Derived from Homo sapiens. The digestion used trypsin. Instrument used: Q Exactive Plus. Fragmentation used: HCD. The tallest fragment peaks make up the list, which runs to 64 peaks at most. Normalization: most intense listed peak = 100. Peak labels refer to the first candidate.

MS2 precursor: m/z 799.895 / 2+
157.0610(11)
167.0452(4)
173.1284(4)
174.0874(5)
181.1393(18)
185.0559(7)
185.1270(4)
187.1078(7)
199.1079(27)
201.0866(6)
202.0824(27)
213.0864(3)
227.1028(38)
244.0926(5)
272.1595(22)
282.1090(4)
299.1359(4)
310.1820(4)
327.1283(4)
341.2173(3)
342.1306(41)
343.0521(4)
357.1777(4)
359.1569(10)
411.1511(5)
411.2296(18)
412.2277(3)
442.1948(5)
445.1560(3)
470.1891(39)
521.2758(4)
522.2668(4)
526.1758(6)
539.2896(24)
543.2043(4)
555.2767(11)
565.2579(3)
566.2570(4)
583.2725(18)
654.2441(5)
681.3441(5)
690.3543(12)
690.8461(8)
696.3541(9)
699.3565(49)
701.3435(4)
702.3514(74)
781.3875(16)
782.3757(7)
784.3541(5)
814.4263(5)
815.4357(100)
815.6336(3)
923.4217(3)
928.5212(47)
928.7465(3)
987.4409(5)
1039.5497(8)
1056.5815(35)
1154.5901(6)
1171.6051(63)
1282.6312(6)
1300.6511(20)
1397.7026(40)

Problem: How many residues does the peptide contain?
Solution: 13 residues.

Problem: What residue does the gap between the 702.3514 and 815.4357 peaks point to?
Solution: The gap amounts to 113.0843; the matching residue is leucine or isoleucine (L/I) at residue mass 113.0841.

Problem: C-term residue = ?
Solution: Arginine, symbol R.

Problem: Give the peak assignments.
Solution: y1 +R(+6) = 181.1393, y2 +E = 310.1820, y3 +T = 411.2296, y4 +Q = 539.2896, y5 +Y = 702.3514, y6 +L = 815.4357, y7 +I = 928.5212, y8 +Q = 1056.5815, y9 +D = 1171.6051, y10 +E = 1300.6511, y11 +P = 1397.7026, y11^2 = 699.3565, b2 +SN = 202.0824, b3 +P = 299.1359, b5 +ED = 543.2043, b7 +QI = 784.3541, y4-H2O = 521.2758, y4-NH3 = 522.2668, y8-NH3 = 1039.5497, y9-NH3 = 1154.5901, y10-H2O = 1282.6312, y11-H2O^2 = 690.3543, y11-NH3^2 = 690.8461, b2-NH3 = 185.0559, b3-NH3 = 282.1090, b4-NH3 = 411.1511, b5-NH3 = 526.1758, b6-NH3 = 654.2441, a2 = 174.0874, int. PE-CO = 199.1079, int. PE = 227.1028, int. DQ = 244.0926, int. PED = 342.1306, int. DQI = 357.1777, int. QTE = 359.1569, int. PEDQ = 470.1891, int. PEDQI = 583.2725, int. PEDQIL = 696.3541

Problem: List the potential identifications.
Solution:
1. SNPEDQILYQTER(+6) (firm)

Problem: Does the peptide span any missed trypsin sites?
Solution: No.

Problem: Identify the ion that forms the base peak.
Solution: The peak at m/z 815.4357 is assigned to y6, which represents the last 6 residues (LYQTER), charge 1+.